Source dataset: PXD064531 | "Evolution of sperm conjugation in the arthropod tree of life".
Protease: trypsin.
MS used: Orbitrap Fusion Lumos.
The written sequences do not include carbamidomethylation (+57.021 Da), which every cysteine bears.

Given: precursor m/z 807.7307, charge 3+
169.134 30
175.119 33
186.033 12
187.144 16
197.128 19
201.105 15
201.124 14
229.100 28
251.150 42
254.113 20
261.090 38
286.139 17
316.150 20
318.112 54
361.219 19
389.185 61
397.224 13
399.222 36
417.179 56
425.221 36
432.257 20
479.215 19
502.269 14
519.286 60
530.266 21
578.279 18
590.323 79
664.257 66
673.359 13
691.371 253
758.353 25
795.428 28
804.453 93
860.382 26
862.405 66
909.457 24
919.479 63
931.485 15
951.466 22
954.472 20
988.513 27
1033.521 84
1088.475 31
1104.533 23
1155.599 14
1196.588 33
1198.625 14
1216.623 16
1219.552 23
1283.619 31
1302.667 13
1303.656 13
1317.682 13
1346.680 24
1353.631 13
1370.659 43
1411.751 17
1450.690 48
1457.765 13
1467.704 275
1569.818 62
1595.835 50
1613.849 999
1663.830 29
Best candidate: MEGVIPMPVPSSYNDITASASVR
Conf.: almost certain
Not ruled out: n/a
Modifications: none
Precursor error: -0.5 ppm
Share of listed intensity explained: 50%
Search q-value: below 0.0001
Order not shown by the fragments: M1-E2, P6-M7, P8-V9, S21-V22
Annotated peaks:
169.134 30 internal PV-CO
175.119 33 y_1
186.033 12 n/a
187.144 16 n/a
197.128 19 internal PV
201.105 15 internal PM-CO
201.124 14 n/a
229.100 28 internal PM
251.150 42 n/a
254.113 20 n/a
261.090 38 b_2
286.139 17 internal EGV
316.150 20 n/a
318.112 54 b_3
361.219 19 y_3
389.185 61 a_4
397.224 13 n/a
399.222 36 internal EGVI
417.179 56 b_4
425.221 36 internal PMPV
432.257 20 y_4
479.215 19 n/a
502.269 14 y_5-NH3
519.286 60 y_5
530.266 21 b_5
578.279 18 n/a
590.323 79 y_6
664.257 66 internal PSSYND
673.359 13 y_7-H2O
691.371 253 y_7
758.353 25 b_7
795.428 28 n/a
804.453 93 y_8
860.382 26 n/a
862.405 66 n/a
909.457 24 n/a
919.479 63 y_9
931.485 15 n/a
951.466 22 n/a
954.472 20 b_9
988.513 27 n/a
1033.521 84 y_10
1088.475 31 n/a
1104.533 23 n/a
1155.599 14 n/a
1196.588 33 y_11
1198.625 14 n/a
1216.623 16 n/a
1219.552 23 n/a
1283.619 31 y_12
1302.667 13 n/a
1303.656 13 n/a
1317.682 13 n/a
1346.680 24 n/a
1353.631 13 y_13-NH3
1370.659 43 y_13
1411.751 17 n/a
1450.690 48 y_14-NH3
1457.765 13 n/a
1467.704 275 y_14
1569.818 62 n/a
1595.835 50 n/a
1613.849 999 n/a
1663.830 29 y_16